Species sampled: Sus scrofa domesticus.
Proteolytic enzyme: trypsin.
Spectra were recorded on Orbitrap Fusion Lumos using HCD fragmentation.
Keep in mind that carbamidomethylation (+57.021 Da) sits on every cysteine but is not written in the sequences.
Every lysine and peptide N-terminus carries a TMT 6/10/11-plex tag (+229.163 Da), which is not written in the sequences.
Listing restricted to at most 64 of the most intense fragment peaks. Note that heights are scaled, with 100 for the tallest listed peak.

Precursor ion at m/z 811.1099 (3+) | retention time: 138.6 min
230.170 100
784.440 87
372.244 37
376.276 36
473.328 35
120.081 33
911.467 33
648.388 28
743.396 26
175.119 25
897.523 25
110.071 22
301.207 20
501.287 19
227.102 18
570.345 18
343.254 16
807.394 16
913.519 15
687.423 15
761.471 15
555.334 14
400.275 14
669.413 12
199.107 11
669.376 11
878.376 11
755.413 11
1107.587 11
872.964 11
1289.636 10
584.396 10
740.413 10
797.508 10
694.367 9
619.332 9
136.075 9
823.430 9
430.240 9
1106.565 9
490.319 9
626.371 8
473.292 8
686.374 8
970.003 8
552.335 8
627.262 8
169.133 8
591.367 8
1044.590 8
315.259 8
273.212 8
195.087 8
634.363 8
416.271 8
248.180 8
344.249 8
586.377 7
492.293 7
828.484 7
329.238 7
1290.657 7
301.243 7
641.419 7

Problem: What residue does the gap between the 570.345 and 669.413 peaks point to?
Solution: They sit 99.068 apart, and that matches valine (V) (residue mass 99.068).

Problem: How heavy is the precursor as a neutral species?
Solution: That works out to 2430.308 Da: (m/z − 1.00728) × 3.

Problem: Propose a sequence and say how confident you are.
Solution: AAPTVN(+0.98)LFPPSSEELGTNK [secure, 99%]

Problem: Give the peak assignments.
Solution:
120.081 → F immonium
230.170 → cleaved tag
273.212 → a1
301.207 → b1
344.249 → a2
372.244 → b2
376.276 → y1
473.292 → y2-NH3
490.319 → y2
552.335 → b4-H2O
570.345 → b4
591.367 → y3
627.262 → int(PPSSEE)
641.419 → a5
648.388 → y4
669.413 → b5
694.367 → y11²⁺
761.471 → y5
784.440 → b6
897.523 → b7
1044.590 → b8

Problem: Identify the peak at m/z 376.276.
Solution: At m/z 376.276 the ion is y1, which denotes the last residue (K), charge 1+.